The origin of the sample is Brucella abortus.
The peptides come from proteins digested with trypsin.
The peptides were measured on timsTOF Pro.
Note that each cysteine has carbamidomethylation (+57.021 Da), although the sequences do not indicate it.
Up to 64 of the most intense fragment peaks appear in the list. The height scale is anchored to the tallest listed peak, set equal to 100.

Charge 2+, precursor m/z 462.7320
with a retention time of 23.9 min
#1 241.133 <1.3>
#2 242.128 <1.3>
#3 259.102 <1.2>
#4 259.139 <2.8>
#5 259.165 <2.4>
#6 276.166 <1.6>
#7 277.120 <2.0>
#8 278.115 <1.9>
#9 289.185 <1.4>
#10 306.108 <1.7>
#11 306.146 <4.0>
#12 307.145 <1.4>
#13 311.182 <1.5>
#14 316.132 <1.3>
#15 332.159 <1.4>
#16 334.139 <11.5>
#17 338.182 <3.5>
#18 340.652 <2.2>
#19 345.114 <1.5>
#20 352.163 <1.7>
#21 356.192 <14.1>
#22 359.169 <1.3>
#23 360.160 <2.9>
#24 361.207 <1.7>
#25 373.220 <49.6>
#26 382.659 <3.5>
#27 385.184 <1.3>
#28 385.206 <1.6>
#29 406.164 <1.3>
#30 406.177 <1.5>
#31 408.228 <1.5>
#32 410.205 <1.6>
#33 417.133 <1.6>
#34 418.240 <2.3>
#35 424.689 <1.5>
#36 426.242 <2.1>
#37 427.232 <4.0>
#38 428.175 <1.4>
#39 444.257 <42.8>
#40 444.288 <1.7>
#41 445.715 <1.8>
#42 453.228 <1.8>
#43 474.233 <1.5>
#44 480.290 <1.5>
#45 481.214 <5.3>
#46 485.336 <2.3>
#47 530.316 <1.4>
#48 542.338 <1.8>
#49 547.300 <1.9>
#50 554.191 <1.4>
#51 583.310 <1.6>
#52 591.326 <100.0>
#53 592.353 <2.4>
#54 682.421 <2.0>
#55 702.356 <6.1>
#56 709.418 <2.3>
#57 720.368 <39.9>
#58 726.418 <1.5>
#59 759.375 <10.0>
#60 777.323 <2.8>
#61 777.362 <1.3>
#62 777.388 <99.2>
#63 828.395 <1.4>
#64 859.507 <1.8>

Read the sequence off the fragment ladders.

With a charge of 2+, the precursor at m/z 462.7320 amounts to 923.449 Da as a neutral molecule.

y-ion series, C-terminus onward, starting at 19.018 (water plus a proton):
y2 276.166: +257.148 = a gap that may be E + K, or R + T (this step gives no order)
y3 373.220: +97.054 = P
y4 444.257: +71.037 = A
y5 591.326: +147.069 = F
y6 720.368: +129.042 = E
y7 777.388: +57.020 = G
Delta (MH+ - last y): 147.07 = F

Reading from the N-terminal end, the b series starts at a proton (1.007):
b 334.139: +333.132 = a gap that may be F + W, or M(+15.99) + W (this step gives no order)
b 481.214: +147.075 = F

That gives FGEFAP<257.148>; these steps do not settle the rest.

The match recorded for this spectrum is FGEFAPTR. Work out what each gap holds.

TR weighs 257.149, for the gap of 257.148.
Whole peptide: calculated 923.450 Da, measured 923.449.

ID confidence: 99%
Fragment annotation:
- 259.139: y2-NH3+
- 276.166: y2+
- 277.120: int EF
- 306.146: a3+
- 316.132: b3-H2O+
- 334.139: b3+
- 356.192: y3-NH3+
- 373.220: y3+
- 426.242: y4-H2O+
- 427.232: y4-NH3+
- 444.257: y4+
- 481.214: b4+
- 591.326: y5+
- 702.356: y6-H2O+
- 720.368: y6+
- 759.375: y7-H2O+
- 777.388: y7+